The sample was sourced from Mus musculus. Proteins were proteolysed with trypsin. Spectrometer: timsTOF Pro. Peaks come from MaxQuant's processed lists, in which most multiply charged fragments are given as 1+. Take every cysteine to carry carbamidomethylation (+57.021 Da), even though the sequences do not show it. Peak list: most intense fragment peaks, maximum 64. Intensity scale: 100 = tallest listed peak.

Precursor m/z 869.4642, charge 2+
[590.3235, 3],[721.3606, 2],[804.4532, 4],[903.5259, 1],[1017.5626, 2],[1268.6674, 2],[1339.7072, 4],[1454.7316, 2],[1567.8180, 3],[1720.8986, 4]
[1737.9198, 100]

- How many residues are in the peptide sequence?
  Peptide length = 17 residues.

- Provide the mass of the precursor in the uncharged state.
  It is 1736.914 Da, since (m/z − 1.00728) × 2 gives that value.

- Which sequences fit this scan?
  * GILDAGGHNVTISLQSR (0.99)

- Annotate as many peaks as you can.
    1737.9198 precursor
  1339.7072 y13
  804.4532 y7
  1567.8180 y15
  590.3235 y5
  1017.5626 y9
  1454.7316 y14
  721.3606 b8
  1268.6674 y12
  903.5259 y8

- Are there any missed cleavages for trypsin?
  It has none.

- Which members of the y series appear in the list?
  y5, y7, y8, y9, y12, y13, y14 and y15.